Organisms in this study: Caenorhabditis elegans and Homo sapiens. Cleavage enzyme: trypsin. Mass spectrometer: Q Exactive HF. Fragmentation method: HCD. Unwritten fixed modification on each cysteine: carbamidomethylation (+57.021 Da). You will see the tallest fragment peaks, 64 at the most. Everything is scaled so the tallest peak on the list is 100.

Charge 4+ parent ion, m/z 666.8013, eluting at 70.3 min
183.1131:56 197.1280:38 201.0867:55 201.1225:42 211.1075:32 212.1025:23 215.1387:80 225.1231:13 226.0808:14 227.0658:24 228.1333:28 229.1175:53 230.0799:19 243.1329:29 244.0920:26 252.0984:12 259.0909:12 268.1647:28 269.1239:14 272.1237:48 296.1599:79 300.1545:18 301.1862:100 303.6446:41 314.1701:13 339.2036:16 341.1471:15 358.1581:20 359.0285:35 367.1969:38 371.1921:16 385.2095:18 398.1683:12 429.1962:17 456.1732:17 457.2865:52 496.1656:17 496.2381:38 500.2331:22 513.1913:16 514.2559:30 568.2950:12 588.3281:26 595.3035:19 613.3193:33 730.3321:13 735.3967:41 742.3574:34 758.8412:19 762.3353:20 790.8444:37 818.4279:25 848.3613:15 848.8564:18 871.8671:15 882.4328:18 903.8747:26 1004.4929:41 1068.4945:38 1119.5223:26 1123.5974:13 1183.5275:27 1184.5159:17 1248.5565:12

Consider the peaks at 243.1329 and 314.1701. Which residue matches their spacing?
Peak-to-peak difference 71.0372; matches alanine (A), residue mass 71.0371.

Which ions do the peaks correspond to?
y3 +PGK 301.1862; y4 +R 457.2865; y5 +M 588.3281; y6 +F 735.3967; y7 +M(+15.99) 882.4328; y9 +GE 1068.4945; y10 +D 1183.5275; y13(2+) +PNE 762.3353; y14(2+) +G 790.8444; y15(2+) +D 848.3613; b2 +EL 243.1329; b3 +A 314.1701; b4 +A 385.2095; b5 +E 514.2559; b6 +V 613.3193; b7 +E 742.3574; y7-CH4SO 818.4279; y9-CH4SO 1004.4929; y10-CH4SO 1119.5223; y13-CH4SO(2+) 730.3321; y14-CH4SO(2+) 758.8412; y16-NH3(2+) 903.8747; b2-H2O 225.1231; b3-H2O 296.1599; b4-H2O 367.1969; b5-H2O 496.2381; b6-H2O 595.3035; a2 215.1387; int. AE 201.0867; int. EV-CO 201.1225; int. EV-H2O 211.1075; int. PN 212.1025; int. VQ 228.1333; int. EV 229.1175; int. QD 244.0920; int. GPN 269.1239; int. AAE 272.1237; int. AEV 300.1545; int. PNE 341.1471; int. EVE 358.1581; int. AAEV 371.1921; int. QDGP 398.1683; int. AEVE 429.1962; int. PNED 456.1732; int. PNEDG 513.1913; y15(2+)+i 848.8564

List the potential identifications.
ELAAEVEVQDGPNEDGEM(+15.99)FMRPGK
Probability: 98%
Also possible: none found

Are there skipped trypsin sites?
It has none.